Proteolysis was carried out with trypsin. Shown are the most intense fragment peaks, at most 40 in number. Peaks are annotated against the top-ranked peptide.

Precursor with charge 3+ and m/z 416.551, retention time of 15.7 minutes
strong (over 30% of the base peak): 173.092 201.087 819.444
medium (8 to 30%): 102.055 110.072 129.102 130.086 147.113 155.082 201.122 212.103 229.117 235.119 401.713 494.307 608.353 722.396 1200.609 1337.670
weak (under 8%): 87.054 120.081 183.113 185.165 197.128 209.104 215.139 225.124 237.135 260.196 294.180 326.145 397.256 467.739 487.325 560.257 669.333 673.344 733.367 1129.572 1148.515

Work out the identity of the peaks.
147.113 y1 | 260.196 y2 | 397.256 y3 | 494.307 y4 | 608.353 y5 | 722.396 y6 | 819.444 y7 | 467.739 y8^2+ | 201.087 b2 | 129.102 y1-H2O | 130.086 y1-NH3 | 401.713 y7-NH3^2+ | 173.092 a2 | 201.122 int(LD-CO) | 212.103 int(PN) | 229.117 int(LD) | 235.119 int(PH) | 326.145 int(PNN) | 560.257 int(PNNPH) | 673.344 int(PNNPHI) | 87.054 imm(N) | 102.055 imm(E) | 110.072 imm(H)

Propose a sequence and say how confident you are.
AELDPNNPHIK
Probability correct: 99%

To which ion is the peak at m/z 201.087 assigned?
m/z 201.087 is identified as b2, representing the first 2 residues (AE), charge 1+.

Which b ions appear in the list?
b2.